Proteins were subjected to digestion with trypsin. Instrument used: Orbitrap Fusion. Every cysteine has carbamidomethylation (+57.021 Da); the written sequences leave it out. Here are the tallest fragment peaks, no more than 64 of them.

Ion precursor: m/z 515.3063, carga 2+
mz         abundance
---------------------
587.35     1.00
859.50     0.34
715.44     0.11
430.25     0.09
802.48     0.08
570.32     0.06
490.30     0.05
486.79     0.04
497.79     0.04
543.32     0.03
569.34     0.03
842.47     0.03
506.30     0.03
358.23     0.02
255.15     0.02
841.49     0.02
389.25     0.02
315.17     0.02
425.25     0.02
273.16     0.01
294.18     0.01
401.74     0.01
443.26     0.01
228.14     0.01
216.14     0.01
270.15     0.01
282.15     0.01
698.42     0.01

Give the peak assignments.
mz,ion
228.14,b3+
255.15,int. GSK-H2O
273.16,int. GSK
294.18,y5++
315.17,b4+
358.23,y6++
389.25,y3+
401.74,y7++
425.25,b5-H2O+
430.25,y8++
443.26,b5+
486.79,y9++
490.30,y4+
506.30,precursor-H2O++
569.34,y5-H2O+
570.32,y5-NH3+
587.35,y5+
698.42,y6-NH3+
715.44,y6+
802.48,y7+
841.49,y8-H2O+
842.47,y8-NH3+
859.50,y8+

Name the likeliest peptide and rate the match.
GLGSKPTTLR - 0.99

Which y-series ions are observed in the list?
y3, y4, y5, y6, y7, y8 and y9.